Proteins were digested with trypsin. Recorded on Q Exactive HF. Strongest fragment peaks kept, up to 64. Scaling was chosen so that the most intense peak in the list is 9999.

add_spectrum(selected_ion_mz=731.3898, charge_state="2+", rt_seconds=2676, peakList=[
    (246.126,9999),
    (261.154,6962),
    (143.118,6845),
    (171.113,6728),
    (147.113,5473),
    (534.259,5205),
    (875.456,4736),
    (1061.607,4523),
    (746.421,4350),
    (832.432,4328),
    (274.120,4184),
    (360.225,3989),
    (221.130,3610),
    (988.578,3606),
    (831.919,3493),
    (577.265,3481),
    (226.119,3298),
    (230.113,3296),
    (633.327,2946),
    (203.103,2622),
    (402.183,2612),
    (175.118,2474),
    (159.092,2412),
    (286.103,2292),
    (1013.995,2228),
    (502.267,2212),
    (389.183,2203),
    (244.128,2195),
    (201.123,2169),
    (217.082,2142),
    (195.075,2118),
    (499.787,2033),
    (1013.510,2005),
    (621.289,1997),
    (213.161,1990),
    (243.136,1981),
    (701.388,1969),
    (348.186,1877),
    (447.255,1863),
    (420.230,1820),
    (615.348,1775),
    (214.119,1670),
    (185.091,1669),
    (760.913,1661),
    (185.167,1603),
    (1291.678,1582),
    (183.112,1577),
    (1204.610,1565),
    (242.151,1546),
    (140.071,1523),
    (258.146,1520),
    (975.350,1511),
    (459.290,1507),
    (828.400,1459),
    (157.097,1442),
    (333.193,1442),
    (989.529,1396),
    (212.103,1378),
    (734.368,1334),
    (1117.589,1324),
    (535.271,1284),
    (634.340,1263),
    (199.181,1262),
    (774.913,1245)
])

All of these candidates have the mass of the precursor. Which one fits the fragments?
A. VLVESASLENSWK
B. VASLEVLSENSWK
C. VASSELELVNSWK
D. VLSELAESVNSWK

Option C: VASSELELVNSWK. Looking at matched b and y ions, we get 5 for A, 8 for B, 12 for C and 6 for D.

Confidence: 90%
Fragment assignments:
a2	143.118
b2	171.113
y1	147.113
y4	534.259
y7	875.456
y6	746.421
y5	633.327
imm. W	159.092
y3	420.230
y11	1291.678
y10	1204.610
b3	258.146
y2	333.193
y9	1117.589